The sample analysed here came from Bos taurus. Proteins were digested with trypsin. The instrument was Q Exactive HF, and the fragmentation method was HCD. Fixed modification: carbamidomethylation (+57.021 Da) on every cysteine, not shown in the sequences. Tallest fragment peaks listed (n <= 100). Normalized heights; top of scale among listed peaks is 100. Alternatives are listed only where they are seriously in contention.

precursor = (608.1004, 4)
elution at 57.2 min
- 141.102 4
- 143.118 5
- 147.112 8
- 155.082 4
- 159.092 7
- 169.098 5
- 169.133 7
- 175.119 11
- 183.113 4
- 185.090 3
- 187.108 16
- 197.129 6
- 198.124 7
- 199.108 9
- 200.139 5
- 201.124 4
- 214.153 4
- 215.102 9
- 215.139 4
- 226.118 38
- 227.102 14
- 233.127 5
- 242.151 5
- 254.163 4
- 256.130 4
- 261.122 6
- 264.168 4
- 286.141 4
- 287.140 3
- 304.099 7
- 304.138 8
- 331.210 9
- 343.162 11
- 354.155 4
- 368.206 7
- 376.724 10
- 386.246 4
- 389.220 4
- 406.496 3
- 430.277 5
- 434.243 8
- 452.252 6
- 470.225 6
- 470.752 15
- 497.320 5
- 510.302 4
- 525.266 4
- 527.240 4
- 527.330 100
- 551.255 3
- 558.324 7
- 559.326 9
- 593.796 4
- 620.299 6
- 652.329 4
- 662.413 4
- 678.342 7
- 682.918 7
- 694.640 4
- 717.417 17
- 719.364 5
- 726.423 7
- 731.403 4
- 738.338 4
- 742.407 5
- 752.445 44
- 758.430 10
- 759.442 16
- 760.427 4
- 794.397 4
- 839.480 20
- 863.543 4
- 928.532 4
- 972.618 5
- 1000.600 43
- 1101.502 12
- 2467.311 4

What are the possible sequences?
RIINLGPVHPGPLSPEPQPVGVR
Reliability: secure

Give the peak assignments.
- internal-GP, 155.082
- internal-PV-CO, 169.133
- y1, 175.119
- internal-LS-H2O, 183.113
- internal-PV, 197.129
- internal-PQ-CO, 198.124
- internal-PE-CO, 199.108
- internal-LS, 201.124
- internal-PQ, 226.118
- internal-PE, 227.102
- y5++, 264.168
- y3, 331.210
- y7-NH3++, 368.206
- y7++, 376.724
- y4, 430.277
- internal-PGPLS, 452.252
- b4, 497.320
- y5-NH3, 510.302
- y5, 527.330
- b13++, 682.918
- b14-H2O++, 717.417
- b14++, 726.423
- y7, 752.445
- y22+++, 758.430
- b16++, 839.480
- b8, 863.543
- b9, 1000.600